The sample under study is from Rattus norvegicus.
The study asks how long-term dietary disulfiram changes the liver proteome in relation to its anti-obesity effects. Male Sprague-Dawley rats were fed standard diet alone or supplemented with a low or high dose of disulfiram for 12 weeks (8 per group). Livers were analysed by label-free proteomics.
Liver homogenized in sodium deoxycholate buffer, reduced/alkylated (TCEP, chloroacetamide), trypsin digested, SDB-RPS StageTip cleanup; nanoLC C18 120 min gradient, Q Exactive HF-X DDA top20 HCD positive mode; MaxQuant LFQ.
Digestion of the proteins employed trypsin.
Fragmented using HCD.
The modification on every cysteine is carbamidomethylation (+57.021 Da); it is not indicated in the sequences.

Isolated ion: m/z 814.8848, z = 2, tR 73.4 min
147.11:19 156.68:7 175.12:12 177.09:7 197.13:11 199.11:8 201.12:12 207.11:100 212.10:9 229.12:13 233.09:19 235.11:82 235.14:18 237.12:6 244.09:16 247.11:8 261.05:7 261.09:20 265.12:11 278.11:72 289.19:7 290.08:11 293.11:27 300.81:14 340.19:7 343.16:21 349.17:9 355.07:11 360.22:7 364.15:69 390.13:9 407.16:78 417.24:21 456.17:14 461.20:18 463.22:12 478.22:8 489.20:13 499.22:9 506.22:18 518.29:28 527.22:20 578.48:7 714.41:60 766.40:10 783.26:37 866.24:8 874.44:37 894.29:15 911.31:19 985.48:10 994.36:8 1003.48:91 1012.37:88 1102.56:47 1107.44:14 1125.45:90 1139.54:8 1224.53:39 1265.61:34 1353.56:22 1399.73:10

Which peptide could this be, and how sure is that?
AYEYVECPVTGAAAK
Chance of being right: 99%

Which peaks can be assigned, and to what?
y1 147.11
int(PV) 197.13
y2-NH3 201.12
a2 207.11
int(VE) 229.12
b2 235.11
int(YE-CO) 265.12
y3 289.19
int(EC) 290.08
int(YE) 293.11
y4 360.22
b3 364.15
y5 417.24
int(YEY) 456.17
a4 499.22
y6 518.29
b4 527.22
y8 714.41
y9 874.44
y10-H2O 985.48
y10 1003.48
y11 1102.56
y12 1265.61

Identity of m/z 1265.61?
The signal at m/z 1265.61 corresponds to y12, namely the last 12 residues (YVECPVTGAAAK), charge 1+.

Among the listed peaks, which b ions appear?
b2, b3 and b4.